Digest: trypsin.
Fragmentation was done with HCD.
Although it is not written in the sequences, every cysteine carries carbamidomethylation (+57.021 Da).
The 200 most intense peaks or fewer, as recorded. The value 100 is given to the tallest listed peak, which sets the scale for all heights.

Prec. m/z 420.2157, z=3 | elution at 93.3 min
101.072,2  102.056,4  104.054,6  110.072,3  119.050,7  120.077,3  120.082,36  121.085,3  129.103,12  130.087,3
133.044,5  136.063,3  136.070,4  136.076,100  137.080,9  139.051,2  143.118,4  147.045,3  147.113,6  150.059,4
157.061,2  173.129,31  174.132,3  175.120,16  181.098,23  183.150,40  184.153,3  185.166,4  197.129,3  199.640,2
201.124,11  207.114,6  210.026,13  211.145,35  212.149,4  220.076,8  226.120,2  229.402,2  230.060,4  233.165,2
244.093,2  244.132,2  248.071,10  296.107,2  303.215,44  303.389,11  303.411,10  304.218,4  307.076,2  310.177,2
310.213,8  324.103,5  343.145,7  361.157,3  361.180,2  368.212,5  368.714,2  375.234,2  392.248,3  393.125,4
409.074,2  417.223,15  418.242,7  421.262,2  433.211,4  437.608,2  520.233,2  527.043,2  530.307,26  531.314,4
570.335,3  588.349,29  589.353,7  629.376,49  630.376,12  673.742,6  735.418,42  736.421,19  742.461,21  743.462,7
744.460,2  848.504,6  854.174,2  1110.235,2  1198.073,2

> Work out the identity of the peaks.
120.082 = immonium F | 121.085 = immonium F M+1 | 133.044 = immonium C(cam) | 136.076 = immonium Y | 137.080 = immonium Y M+1 | 175.120 = y1 | 296.107 = a2 | 303.215 = y2 | 304.218 = y2 M+1 | 324.103 = b2 | 343.145 = int. CSI-H2O | 361.157 = int. CSI | 368.212 = y6 2+ | 368.714 = y6 2+ M+1 | 393.125 = b3-H2O | 418.242 = y3 | 433.211 = int. FGLD | 570.335 = y5-H2O | 588.349 = y5 | 589.353 = y5 M+1 | 735.418 = y6 | 736.421 = y6 M+1 | 848.504 = y7

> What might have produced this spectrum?
YCSIFGLDKR, very strong

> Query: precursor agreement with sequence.
The theoretical m/z is 420.2131, which gives an error of +6.1 ppm.